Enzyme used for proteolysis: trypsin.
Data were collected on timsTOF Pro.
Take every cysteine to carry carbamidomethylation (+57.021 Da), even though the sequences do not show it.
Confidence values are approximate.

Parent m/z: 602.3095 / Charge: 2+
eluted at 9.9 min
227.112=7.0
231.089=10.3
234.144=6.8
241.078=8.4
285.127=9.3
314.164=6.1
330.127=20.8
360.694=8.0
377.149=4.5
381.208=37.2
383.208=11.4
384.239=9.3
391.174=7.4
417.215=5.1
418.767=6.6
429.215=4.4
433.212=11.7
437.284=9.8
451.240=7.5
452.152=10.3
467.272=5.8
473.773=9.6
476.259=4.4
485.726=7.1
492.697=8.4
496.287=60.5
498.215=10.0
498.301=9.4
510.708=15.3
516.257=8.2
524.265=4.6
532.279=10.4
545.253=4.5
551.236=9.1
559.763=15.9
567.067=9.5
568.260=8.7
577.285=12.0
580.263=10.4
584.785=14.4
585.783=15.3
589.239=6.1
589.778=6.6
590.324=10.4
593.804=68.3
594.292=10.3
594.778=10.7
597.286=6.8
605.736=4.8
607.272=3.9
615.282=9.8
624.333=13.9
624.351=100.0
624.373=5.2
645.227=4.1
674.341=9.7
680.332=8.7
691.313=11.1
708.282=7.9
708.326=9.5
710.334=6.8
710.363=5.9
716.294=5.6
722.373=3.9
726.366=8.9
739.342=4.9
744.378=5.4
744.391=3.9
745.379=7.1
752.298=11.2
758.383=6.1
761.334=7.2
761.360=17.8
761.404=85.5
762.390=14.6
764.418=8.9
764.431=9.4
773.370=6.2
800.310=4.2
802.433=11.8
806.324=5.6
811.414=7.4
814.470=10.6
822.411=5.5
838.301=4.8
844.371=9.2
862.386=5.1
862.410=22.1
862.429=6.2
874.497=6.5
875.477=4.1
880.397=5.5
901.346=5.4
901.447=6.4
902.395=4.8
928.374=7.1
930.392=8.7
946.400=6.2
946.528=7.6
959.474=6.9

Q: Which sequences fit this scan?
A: EEALHQLHAR - highly likely

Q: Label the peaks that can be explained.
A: 241.078 b2-H2O+, 330.127 b3+, 381.208 y6++, 383.208 y3+, 496.287 y4+, 580.263 b5+, 593.804 precursor-NH3++, 624.351 y5+, 680.332 a6+, 691.313 b6-NH3+, 708.326 b6+, 744.391 y6-NH3+, 761.404 y6+, 874.497 y7+

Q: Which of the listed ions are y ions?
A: y3, y4, y5, y6 and y7.

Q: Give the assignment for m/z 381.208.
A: The peak at m/z 381.208 is the ion y6++, which here means the last 6 residues (HQLHAR), charge 2+.

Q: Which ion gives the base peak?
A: The annotation at m/z 624.351 is y5+, which stands for the last 5 residues (QLHAR), charge 1+.

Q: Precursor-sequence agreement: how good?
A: The calculated m/z equals 602.3151; accordingly, the error equals -9.3 ppm.